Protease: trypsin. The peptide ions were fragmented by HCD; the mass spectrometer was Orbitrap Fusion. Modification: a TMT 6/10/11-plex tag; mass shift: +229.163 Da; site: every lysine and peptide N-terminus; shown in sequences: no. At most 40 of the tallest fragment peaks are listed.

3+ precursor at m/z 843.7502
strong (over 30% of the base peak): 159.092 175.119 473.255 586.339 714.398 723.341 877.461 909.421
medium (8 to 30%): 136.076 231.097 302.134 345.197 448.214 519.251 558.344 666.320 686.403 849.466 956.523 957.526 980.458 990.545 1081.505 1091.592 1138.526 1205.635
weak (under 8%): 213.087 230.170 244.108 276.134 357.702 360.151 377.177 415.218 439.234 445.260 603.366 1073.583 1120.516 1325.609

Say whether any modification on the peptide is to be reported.
Modifications to report: none.

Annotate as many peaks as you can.
175.12,y1
377.18,y3
448.21,y4
519.25,y5
666.32,y6
723.34,y7
909.42,y8
980.46,y9
1081.51,y10
1138.53,y11
345.20,b1
473.26,b2
586.34,b3
714.40,b4
877.46,b5
990.55,b6
1091.59,b7
1205.64,b8
360.15,y3-NH3
1120.52,y11-H2O
1073.58,b7-H2O
445.26,a2
558.34,a3
686.40,a4
849.47,a5
244.11,int(WG)
276.13,int(GFA)
136.08,imm. Y
159.09,imm. W
230.17,whole tag

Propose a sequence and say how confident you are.
DQLQYLTNWGTAWGFAASDR
Match confidence: 0.99

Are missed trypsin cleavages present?
None.

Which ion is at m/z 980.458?
The peak at m/z 980.458 is y9: the last 9 residues (AWGFAASDR), charge 1+.

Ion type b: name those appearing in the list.
b1, b2, b3, b4, b5, b6, b7 and b8.